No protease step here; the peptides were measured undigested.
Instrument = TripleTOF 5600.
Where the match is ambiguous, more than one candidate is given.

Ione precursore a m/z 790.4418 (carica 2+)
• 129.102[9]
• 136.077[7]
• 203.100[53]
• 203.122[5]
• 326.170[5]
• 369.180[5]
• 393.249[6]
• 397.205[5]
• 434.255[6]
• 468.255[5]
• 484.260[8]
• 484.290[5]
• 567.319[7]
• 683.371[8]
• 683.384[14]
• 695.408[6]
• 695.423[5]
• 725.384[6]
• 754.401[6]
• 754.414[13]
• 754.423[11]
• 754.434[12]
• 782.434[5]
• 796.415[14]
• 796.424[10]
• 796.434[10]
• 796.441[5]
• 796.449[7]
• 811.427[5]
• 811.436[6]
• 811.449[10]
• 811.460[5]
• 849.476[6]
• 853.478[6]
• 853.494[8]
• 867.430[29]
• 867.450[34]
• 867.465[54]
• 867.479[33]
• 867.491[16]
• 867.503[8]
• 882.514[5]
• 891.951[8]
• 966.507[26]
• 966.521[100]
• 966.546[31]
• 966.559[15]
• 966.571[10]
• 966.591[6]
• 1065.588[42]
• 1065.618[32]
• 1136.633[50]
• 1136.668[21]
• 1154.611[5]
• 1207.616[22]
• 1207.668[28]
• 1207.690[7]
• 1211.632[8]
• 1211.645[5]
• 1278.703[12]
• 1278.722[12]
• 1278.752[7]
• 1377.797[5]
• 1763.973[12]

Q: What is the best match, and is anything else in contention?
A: [+42.0106]-AASKPVEAAVVAAAVPS
ID confidence: confident, 99%
Could also be: none in contention

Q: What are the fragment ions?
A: {"y2": 203.100, "b7": 725.384, "b8": 796.424, "b9": 867.450, "b10": 966.521, "b11": 1065.588, "b12": 1136.633, "b13": 1207.668, "b14": 1278.703, "b15": 1377.797, "y8-H2O": 695.408, "internal-PVE": 326.170, "internal-PVEA": 397.205}

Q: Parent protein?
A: Mitochondrial import receptor subunit TOM70 (TOMM70, O94826), residues 2 to 18.

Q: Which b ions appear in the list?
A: b7, b8, b9, b10, b11, b12, b13, b14 and b15.

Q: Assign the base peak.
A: m/z 966.521 corresponds to b10, i.e. the first 10 residues (AASKPVEAAV), charge 1+.

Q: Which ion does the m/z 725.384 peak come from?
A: mz=725.384; ion=b7; description=the first 7 residues (AASKPVE), charge 1+